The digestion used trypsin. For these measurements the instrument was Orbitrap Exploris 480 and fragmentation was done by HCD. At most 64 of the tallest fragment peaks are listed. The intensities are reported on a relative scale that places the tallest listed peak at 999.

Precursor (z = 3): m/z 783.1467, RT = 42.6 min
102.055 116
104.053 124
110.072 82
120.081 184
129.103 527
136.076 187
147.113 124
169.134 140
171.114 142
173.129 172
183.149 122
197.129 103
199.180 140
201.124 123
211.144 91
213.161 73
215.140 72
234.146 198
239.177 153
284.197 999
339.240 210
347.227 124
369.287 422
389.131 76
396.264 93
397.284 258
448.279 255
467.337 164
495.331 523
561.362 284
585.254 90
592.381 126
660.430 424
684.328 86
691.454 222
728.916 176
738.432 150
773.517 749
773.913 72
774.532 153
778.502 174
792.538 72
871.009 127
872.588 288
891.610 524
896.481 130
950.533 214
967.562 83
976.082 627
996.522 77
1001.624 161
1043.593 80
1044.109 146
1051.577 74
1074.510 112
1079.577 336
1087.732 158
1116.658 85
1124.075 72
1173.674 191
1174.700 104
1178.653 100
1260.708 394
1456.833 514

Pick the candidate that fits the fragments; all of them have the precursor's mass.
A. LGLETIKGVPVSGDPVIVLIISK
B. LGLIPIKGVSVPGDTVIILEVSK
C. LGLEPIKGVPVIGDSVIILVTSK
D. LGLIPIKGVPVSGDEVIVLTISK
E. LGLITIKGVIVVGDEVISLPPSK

D, that is, LGLIPIKGVPVSGDEVIVLTISK.

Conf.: 0.99
Peaks accounted for:
y1: 147.113
y2: 234.146
y3: 347.227
y4: 448.279
y5: 561.362
y6: 660.430
y7: 773.517
y8: 872.588
y9: 1001.624
y10: 1116.658
y11: 1173.674
y12: 1260.708
y14: 1456.833
y14²⁺: 728.916
y17²⁺: 871.009
y19²⁺: 976.082
b2: 171.114
b3: 284.197
b4: 397.284
b8: 792.538
b9: 891.610
b11: 1087.732
b15²⁺: 738.432
y1-H2O: 129.103
y19-NH3²⁺: 967.562
b8-H2O: 774.532
a4: 369.287
internal-VP-CO: 169.134
internal-IS-CO: 173.129
internal-IP-CO: 183.149
internal-VP: 197.129
internal-IS: 201.124
internal-IP: 211.144
internal-VI: 213.161
internal-LT: 215.140
internal-PIK: 339.240
internal-SGDE: 389.131
internal-PIKG: 396.264
internal-PIKGV: 495.331
internal-PVSGDE: 585.254
internal-PIKGVP: 592.381
imm. E: 102.055